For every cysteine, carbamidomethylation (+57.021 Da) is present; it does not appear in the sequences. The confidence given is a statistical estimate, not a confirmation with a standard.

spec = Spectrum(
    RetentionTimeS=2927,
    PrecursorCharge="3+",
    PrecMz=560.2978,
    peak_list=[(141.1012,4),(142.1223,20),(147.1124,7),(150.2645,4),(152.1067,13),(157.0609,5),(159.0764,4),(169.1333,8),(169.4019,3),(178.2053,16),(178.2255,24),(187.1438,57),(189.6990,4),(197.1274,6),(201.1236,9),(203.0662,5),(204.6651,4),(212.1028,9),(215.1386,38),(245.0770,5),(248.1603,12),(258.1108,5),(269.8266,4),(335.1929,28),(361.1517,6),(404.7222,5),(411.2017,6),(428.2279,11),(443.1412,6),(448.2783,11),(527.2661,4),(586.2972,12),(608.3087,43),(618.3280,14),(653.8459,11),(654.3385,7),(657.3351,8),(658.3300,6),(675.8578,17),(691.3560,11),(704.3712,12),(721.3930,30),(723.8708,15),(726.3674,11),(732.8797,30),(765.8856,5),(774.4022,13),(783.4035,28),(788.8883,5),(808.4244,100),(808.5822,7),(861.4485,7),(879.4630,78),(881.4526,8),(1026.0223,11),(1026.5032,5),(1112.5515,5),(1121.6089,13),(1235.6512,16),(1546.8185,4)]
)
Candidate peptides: {"LTGTANK[+114.0429]ASLCISTK": "99%"}
Elemental formula: C69H123N21O25S
Matched intensity: 68%
Protein match: Poly [ADP-ribose] polymerase 1 (PARP1, P09874)
Protein positions: 419-433
Protein's organism: Homo sapiens
Measured neutral mass: 1677.872 Da
Peak annotations: 147.1124 [y1], 248.1603 [y2], 335.1929 [y3], 448.2783 [y4], 608.3087 [y5], 721.3930 [y6], 808.4244 [y7], 404.7222 [y7(2+)], 879.4630 [y8], 1121.6089 [y9], 1235.6512 [y10], 618.3280 [y10(2+)], 653.8459 [y11(2+)], 704.3712 [y12(2+)], 732.8797 [y13(2+)], 783.4035 [y14(2+)], 215.1386 [b2], 861.4485 [y8-H2O], 723.8708 [y13-H2O(2+)], 774.4022 [y14-H2O(2+)], 197.1274 [b2-H2O], 187.1438 [a2], 159.0764 [int. TG], 201.1236 [int. SL], 428.2279 [int. ANK[+114.0429]]

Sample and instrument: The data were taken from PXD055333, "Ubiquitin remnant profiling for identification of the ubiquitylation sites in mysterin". Sample organism: Homo sapiens. Sample conditions: strain: HEK293T; material: cells; genotype: mysterin wild type overexpression; extract: K-ε-GG ubiquitin remnant peptide enrichment. For digestion, trypsin was used. Setup: Orbitrap Fusion Lumos, HCD.